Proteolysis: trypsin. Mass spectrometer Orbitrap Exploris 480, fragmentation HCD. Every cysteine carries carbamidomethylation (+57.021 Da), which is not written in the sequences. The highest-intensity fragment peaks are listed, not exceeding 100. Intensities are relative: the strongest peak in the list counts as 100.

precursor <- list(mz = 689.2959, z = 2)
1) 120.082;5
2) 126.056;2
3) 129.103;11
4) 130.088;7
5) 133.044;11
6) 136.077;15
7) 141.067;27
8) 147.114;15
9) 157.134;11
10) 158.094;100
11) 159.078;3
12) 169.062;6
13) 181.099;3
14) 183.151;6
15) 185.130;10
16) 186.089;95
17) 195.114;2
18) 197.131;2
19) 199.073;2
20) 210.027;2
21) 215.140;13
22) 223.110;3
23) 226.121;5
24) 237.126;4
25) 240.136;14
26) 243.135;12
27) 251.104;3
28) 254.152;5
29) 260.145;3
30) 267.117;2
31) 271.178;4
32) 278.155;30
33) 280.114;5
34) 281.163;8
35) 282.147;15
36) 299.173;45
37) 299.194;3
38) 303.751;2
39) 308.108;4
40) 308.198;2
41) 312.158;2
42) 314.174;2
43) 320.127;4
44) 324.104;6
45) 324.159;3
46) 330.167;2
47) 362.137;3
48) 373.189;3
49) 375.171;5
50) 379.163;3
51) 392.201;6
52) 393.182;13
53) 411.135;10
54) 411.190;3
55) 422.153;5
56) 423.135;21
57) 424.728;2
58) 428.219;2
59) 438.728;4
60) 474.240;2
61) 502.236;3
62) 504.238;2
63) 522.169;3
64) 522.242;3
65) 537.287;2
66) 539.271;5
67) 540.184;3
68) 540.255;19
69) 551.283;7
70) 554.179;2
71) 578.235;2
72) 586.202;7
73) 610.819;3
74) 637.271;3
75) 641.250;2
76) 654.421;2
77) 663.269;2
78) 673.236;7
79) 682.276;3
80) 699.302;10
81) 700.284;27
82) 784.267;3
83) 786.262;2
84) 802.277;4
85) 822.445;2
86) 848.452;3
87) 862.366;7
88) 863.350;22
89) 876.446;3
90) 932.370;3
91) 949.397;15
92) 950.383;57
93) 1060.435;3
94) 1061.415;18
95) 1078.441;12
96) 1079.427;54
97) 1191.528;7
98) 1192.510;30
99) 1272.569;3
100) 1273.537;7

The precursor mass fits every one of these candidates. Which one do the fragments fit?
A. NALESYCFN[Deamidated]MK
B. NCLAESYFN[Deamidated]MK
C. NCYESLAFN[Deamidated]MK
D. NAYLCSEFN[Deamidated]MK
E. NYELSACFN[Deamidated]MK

Answer: A, NALESYCFN[Deamidated]MK. Matched fragment ions of the b and y series: 12 for A, 4 for B, 4 for C, 6 for D and 5 for E.

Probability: 0.95
Peaks accounted for:
120.08: Imm-F
129.10: y1-H2O
130.09: y1-NH3
133.04: Imm-C(cam)
136.08: Imm-Y
147.11: y1
157.13: AL-CO internal
158.09: a2
169.06: b2-NH3
185.13: AL internal
186.09: b2
215.14: LE-CO internal
223.11: SY-CO internal
243.14: LE internal
251.10: SY internal
260.15: y2-H2O
271.18: a3
278.16: y2
280.11: CF-CO internal
281.16: b3-H2O
282.15: b3-NH3
299.17: b3
308.11: CF internal
312.16: LES-H2O internal
314.17: ALE internal
324.10: YC internal
330.17: LES internal
375.17: y3-H2O
393.18: y3
411.14: SYC internal
411.19: b4-NH3
423.14: CFN[Deamidated] internal
428.22: b4
522.24: y4-H2O
540.18: ESYC internal
540.26: y4
554.18: CFN[Deamidated]M internal
586.20: YCFN[Deamidated] internal
700.28: y5
863.35: y6
932.37: y7-H2O
950.38: y7
1061.42: y8-H2O
1079.43: y8
1192.51: y9